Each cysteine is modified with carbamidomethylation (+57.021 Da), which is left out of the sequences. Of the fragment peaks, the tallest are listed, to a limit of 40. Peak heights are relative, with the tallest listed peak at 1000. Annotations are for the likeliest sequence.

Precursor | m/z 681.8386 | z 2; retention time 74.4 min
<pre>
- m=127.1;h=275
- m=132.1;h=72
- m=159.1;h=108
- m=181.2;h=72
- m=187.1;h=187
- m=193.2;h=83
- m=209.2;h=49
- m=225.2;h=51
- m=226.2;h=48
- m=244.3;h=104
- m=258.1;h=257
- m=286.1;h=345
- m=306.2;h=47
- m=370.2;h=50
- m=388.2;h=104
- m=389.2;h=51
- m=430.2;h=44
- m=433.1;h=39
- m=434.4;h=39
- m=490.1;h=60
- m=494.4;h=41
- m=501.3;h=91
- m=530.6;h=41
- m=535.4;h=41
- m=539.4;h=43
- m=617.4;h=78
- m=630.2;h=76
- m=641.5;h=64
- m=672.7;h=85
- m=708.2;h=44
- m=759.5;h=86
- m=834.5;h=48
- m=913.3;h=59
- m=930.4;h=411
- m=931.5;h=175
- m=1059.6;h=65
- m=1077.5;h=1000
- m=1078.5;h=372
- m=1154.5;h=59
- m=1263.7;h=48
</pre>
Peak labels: 244.3 [y2], 388.2 [y4], 501.3 [y5], 630.2 [y6], 759.5 [y7], 930.4 [y9], 1077.5 [y10], 539.4 [y10^2+], 1263.7 [y11], 286.1 [b2], 433.1 [b3], 370.2 [y4-H2O], 1059.6 [y10-H2O], 258.1 [a2], 834.5 [a7], 672.7 [precursor-H2O^2+], 159.1 [Imm-W], 931.5 [y9 isotope], 1078.5 [y10 isotope]
What it could be:
1. VWFGNEEIGSPK [99%]
Calculated monoisotopic mass: 1361.6616 Da | Cleavages seen: 8 of 11 | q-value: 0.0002

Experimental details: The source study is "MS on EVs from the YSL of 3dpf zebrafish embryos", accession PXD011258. The analysed material came from Danio rerio. The sample: material: extracellular vesicles. The proteins were cleaved with trypsin. Note that the data were acquired on LTQ Orbitrap with HCD fragmentation. The fragment scans are low resolution (about ±0.5 m/z).